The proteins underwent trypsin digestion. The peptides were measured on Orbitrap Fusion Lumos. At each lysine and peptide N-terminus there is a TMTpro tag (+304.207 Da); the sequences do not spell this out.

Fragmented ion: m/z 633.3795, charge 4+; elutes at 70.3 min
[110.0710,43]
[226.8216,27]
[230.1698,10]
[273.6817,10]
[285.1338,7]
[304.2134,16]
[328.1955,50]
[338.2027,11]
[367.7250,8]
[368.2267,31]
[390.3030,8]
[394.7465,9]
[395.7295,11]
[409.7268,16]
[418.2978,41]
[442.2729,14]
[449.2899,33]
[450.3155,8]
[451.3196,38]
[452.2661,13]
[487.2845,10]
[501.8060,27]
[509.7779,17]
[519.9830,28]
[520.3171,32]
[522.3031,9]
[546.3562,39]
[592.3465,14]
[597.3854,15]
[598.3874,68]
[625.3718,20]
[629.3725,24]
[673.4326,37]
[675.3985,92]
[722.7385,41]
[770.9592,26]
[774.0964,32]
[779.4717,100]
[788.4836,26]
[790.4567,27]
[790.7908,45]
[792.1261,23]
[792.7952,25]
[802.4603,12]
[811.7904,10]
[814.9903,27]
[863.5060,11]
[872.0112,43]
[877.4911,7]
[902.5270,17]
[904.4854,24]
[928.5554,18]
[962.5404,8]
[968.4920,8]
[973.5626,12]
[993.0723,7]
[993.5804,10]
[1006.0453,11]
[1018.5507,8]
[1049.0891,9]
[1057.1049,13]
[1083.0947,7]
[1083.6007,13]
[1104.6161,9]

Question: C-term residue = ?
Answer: The residue is arginine (R).

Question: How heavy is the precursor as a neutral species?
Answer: A neutral mass of 2529.489 Da follows from (m/z − 1.00728) × 4.

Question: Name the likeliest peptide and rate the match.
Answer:
1. LQELNAPDIIIRNEKR - 99%

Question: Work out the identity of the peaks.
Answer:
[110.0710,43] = unknown
[226.8216,27] = unknown
[230.1698,10] = unknown
[273.6817,10] = unknown
[285.1338,7] = unknown
[304.2134,16] = y2^2
[328.1955,50] = unknown
[338.2027,11] = unknown
[367.7250,8] = unknown
[368.2267,31] = unknown
[390.3030,8] = a1
[394.7465,9] = unknown
[395.7295,11] = unknown
[409.7268,16] = unknown
[418.2978,41] = b1
[442.2729,14] = unknown
[449.2899,33] = y8^3
[450.3155,8] = unknown
[451.3196,38] = unknown
[452.2661,13] = unknown
[487.2845,10] = unknown
[501.8060,27] = unknown
[509.7779,17] = unknown
[519.9830,28] = y10^3
[520.3171,32] = y10^3 13C
[522.3031,9] = unknown
[546.3562,39] = b2
[592.3465,14] = unknown
[597.3854,15] = unknown
[598.3874,68] = unknown
[625.3718,20] = unknown
[629.3725,24] = unknown
[673.4326,37] = y8^2
[675.3985,92] = b3
[722.7385,41] = unknown
[770.9592,26] = y10-17^2
[774.0964,32] = unknown
[779.4717,100] = y10^2
[788.4836,26] = b4
[790.4567,27] = unknown
[790.7908,45] = unknown
[792.1261,23] = unknown
[792.7952,25] = unknown
[802.4603,12] = unknown
[811.7904,10] = unknown
[814.9903,27] = y11^2
[863.5060,11] = y12-17^2
[872.0112,43] = y12^2
[877.4911,7] = unknown
[902.5270,17] = b5
[904.4854,24] = unknown
[928.5554,18] = y13^2
[962.5404,8] = b14^2
[968.4920,8] = unknown
[973.5626,12] = b6
[993.0723,7] = y14^2
[993.5804,10] = y14^2 13C
[1006.0453,11] = unknown
[1018.5507,8] = unknown
[1049.0891,9] = unknown
[1057.1049,13] = y15^2
[1083.0947,7] = unknown
[1083.6007,13] = unknown
[1104.6161,9] = unknown

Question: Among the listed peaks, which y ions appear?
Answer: y2, y8, y10, y11, y12, y13, y14 and y15.